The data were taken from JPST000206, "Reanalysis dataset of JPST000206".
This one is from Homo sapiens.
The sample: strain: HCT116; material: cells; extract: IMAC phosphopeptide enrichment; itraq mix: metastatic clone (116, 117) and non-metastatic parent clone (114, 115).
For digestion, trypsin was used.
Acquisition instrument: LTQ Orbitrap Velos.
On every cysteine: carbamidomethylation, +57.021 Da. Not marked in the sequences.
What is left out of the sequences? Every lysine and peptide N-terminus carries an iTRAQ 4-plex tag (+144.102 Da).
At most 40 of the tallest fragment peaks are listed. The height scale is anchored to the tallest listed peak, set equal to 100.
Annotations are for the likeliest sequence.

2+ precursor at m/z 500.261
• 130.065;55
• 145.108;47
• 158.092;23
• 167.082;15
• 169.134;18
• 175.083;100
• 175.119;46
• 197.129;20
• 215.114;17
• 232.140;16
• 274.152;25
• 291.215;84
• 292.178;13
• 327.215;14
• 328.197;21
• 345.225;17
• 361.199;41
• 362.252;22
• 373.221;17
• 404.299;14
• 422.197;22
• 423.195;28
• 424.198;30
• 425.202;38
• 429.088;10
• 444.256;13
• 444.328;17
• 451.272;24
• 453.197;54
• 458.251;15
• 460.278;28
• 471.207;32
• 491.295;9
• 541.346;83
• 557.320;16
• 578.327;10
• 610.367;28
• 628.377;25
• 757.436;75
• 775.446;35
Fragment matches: 145.108 is whole tag | 158.092 is y1-NH3 | 175.119 is y1 | 215.114 is y2-NH3 | 232.140 is y2 | 292.178 is b1 | 327.215 is y3-H2O | 328.197 is y3-NH3 | 345.225 is y3 | 361.199 is b2-H3PO4 | 451.272 is parent-H3PO4 2+ | 458.251 is b3-H3PO4 | 541.346 is y5 | 557.320 is b4-H3PO4 | 610.367 is y6-H3PO4
Sequences that fit: {"FS(ph)PVLGR": "99%"}
Calculated monoisotopic mass: 998.5072 Da | Share of listed intensity explained: 35% | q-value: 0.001 | Neutral mass: 998.507 Da | Order taken from the database: P3-V4